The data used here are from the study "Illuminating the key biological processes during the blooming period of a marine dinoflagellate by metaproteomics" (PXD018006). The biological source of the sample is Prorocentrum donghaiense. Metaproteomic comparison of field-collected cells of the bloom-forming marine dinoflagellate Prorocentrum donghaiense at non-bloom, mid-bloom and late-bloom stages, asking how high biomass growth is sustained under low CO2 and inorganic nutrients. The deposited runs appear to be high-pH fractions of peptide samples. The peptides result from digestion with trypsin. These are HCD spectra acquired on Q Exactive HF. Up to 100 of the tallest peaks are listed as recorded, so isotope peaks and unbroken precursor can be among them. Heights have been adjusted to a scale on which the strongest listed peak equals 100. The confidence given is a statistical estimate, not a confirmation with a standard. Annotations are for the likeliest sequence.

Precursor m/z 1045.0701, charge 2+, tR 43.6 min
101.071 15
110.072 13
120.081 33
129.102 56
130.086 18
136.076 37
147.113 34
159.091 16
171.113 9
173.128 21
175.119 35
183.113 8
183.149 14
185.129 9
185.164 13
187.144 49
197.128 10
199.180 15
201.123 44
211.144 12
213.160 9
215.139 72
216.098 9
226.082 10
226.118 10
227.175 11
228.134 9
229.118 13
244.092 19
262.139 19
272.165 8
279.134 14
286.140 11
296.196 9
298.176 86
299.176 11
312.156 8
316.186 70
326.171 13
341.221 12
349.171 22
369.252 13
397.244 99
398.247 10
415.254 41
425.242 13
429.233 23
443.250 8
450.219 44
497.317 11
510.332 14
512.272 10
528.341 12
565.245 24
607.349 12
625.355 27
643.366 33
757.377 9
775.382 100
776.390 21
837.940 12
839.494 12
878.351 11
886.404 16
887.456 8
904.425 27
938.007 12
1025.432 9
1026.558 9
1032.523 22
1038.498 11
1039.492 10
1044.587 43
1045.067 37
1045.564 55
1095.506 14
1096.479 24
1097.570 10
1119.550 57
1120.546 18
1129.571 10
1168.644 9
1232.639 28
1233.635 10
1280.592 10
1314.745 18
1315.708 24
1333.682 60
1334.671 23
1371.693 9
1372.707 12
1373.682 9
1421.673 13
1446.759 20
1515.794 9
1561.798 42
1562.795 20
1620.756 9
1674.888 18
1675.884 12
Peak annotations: [(129.102, "y1-H2O"), (130.086, "y1-NH3"), (147.113, "y1"), (173.128, "int TV-CO"), (183.113, "int TV-H2O"), (183.149, "int PL-CO"), (185.164, "int VI-CO"), (187.144, "a2"), (197.128, "b2-H2O"), (201.123, "int TV"), (211.144, "int PL"), (213.160, "int VI"), (215.139, "b2"), (229.118, "int ID"), (262.139, "y2"), (298.176, "b3-H2O"), (299.176, "b3-H2O 13C"), (316.186, "b3"), (326.171, "int PLD"), (349.171, "y3"), (397.244, "b4-H2O"), (398.247, "b4-H2O 13C"), (415.254, "b4"), (429.233, "int TVID"), (443.250, "int IDIT"), (450.219, "y4"), (510.332, "b5-H2O"), (528.341, "b5"), (565.245, "y5"), (625.355, "b6-H2O"), (643.366, "b6"), (757.377, "y7-H2O"), (775.382, "y7"), (776.390, "y7 13C"), (837.940, "y15^2+"), (839.494, "b8-H2O"), (904.425, "y8"), (938.007, "y17^2+"), (1032.523, "y9"), (1045.067, "precursor^2+"), (1045.564, "precursor^2+ 13C"), (1119.550, "y10"), (1120.546, "y10 13C"), (1232.639, "y11"), (1233.635, "y11 13C"), (1314.745, "b12"), (1333.682, "y12"), (1446.759, "y13"), (1561.798, "y14"), (1562.795, "y14 13C"), (1674.888, "y15"), (1675.884, "y15 13C")]
Proposed sequence: TLTVIDITLSKEPLDTSDK
Confidence: confident, 99%
Runners-up: nothing close
Modifications: none; Molecular formula: C91H157N21O34; Theoretical neutral mass: 2088.1202 Da; Precursor mass error: +2.6 ppm; Intensity explained: 70%; Cleavages seen: 16 of 18; Measured neutral mass: 2088.126 Da; Order taken from the database: T1-L2, P13-L14